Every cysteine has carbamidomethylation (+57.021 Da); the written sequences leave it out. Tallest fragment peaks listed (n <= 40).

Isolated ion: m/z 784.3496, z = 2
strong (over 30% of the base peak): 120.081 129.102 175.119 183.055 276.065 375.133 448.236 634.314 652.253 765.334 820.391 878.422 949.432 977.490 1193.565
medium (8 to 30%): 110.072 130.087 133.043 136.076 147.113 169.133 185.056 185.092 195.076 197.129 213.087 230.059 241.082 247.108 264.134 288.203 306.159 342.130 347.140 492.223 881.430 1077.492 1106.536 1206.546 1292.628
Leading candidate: CDVSEVLLCGEMR
Match confidence: 0.99
Modified residues: only the fixed ones
Molecular formula: C62H106N18O23S3
Calculated mass: 1566.6840 Da
Explained intensity: 50%
Cleavages seen: 10 of 12
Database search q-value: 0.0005
Protein: PAX-interacting protein 1 (LOC118274592, A0A9R0DSY8)
Position in protein: 1544-1556
Species: Spodoptera frugiperda
Residues the ladder does not order: C1-D2, G10-E11
Ion assignments:
mz,ion
175.119,y1
306.159,y2
492.223,y4
652.253,y5
765.334,y6
878.422,y7
977.490,y8
1106.536,y9
1193.565,y10
1292.628,y11
276.065,b2
375.133,b3
133.043,a1
347.140,a3

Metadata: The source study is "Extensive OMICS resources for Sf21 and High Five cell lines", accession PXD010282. Species in the dataset: Spodoptera frugiperda and Trichoplusia ni. The proteins underwent trypsin digestion. The peak lists were processed by MaxQuant, which moves fragments of known charge to their 1+ m/z.